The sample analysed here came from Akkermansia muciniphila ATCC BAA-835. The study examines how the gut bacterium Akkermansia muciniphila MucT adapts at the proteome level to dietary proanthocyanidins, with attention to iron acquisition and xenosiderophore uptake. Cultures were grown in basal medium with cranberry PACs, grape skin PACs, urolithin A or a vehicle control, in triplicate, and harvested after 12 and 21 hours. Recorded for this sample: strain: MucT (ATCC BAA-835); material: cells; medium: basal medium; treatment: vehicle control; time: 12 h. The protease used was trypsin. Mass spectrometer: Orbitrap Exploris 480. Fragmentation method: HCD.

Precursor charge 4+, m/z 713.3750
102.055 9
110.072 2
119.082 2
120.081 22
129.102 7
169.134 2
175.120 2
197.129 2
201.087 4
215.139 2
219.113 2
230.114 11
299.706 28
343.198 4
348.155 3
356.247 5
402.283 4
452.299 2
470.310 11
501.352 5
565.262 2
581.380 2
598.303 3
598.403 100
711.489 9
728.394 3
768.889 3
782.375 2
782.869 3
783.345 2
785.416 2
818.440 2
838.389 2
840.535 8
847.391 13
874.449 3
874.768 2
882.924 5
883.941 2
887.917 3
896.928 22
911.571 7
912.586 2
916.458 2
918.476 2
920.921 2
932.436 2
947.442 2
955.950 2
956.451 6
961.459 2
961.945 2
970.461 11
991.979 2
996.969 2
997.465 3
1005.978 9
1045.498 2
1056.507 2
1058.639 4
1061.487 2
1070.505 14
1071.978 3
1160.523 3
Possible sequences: {"TQLKEQGMEDKFEEVFAEIPVVRK": 0.99}
Mods: none
Formula: C127H204N32O40S
Calculated monoisotopic mass: 2849.4633 Da
Mass error: +2.7 ppm
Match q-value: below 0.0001
Protein's organism: Akkermansia muciniphila
Precursor neutral mass: 2849.471 Da
Residues whose order the peaks leave open: T1-Q2, K4-Q6, K11-E13, V22-K24
Fragment annotation: 402.28 -> y(3) +VRK | 501.35 -> y(4) +V | 598.40 -> y(5) +P | 299.71 -> y(5)++ | 711.49 -> y(6) +I | 356.25 -> y(6)++ | 840.54 -> y(7) +E | 911.57 -> y(8) +A | 1058.64 -> y(9) +F | 230.11 -> b(2) +TQ | 343.20 -> b(3) +L | 728.39 -> b(6) +KEQ | 785.42 -> b(7) +G | 916.46 -> b(8) +M | 1045.50 -> b(9) +E | 1160.52 -> b(10) +D | 782.87 -> b(13)++ +KFE | 847.39 -> b(14)++ +E | 565.26 -> b(14)+++ | 896.93 -> b(15)++ +V | 970.46 -> b(16)++ +F | 1005.98 -> b(17)++ +A | 1070.51 -> b(18)++ +E | 129.10 -> y(1)-H2O | 581.38 -> y(5)-NH3 | 838.39 -> b(14)-H2O++ | 887.92 -> b(15)-H2O++ | 961.46 -> b(16)-H2O++ | 961.95 -> b(16)-NH3++ | 996.97 -> b(17)-H2O++ | 997.47 -> b(17)-NH3++ | 1061.49 -> b(18)-H2O++ | 169.13 -> PV-CO internal | 197.13 -> PV internal | 201.09 -> AE internal | 219.11 -> FA internal | 348.16 -> FAE internal | 452.30 -> PVVR internal | 102.06 -> imm. E | 120.08 -> imm. F